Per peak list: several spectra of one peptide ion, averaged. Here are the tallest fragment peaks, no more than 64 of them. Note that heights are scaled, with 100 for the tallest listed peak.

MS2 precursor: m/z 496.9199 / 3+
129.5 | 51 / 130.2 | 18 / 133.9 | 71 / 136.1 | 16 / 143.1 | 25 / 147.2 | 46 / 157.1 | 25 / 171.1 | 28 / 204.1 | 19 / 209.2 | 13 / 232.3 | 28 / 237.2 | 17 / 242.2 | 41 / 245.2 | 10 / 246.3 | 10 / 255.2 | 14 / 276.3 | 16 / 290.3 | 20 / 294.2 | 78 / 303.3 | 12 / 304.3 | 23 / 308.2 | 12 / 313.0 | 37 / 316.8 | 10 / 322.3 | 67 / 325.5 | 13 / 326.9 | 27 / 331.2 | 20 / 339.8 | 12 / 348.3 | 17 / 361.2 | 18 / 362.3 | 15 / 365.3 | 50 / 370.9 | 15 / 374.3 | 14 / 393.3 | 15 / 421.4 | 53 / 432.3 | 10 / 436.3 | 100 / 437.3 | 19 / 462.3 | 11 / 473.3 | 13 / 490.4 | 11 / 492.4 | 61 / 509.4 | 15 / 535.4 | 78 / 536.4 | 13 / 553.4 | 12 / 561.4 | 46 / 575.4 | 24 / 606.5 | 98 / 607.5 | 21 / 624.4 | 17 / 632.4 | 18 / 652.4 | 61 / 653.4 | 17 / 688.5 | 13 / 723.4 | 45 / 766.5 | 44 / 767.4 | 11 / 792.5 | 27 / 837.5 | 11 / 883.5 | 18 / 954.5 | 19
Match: AIHVAC[Carbamidomethyl]AC[Carbamidomethyl]AVAAFK
Match confidence: very high
Modified residues: carbamidomethylation on C6 and carbamidomethylation on C8; Monoisotopic mass: 1487.7377 Da; Order not fixed by the main ion series: A1-H3
Marked peaks: 147.2: y1 +K; 294.2: y2 +F; 365.3: y3 +A; 436.3: y4 +A; 535.4: y5 +V; 606.5: y6 +A; 766.5: y7 +C[Carbamidomethyl]; 837.5: y8 +A; 322.3: b3 +AIH; 421.4: b4 +V; 492.4: b5 +A; 652.4: b6 +C[Carbamidomethyl]; 326.9: b6(2+); 723.4: b7 +A; 883.5: b8 +C[Carbamidomethyl]; 954.5: b9 +A; 130.2: y1-NH3; 348.3: y3-NH3; 157.1: a2; 393.3: a4; 624.4: a6; 437.3: y4 isotope; 536.4: y5 isotope; 607.5: y6 isotope; 653.4: b6 isotope; 767.4: y7 isotope

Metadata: Source organism: Zea mays. Fragmentation was carried out by HCD. The fragment scans are low resolution (about ±0.5 m/z).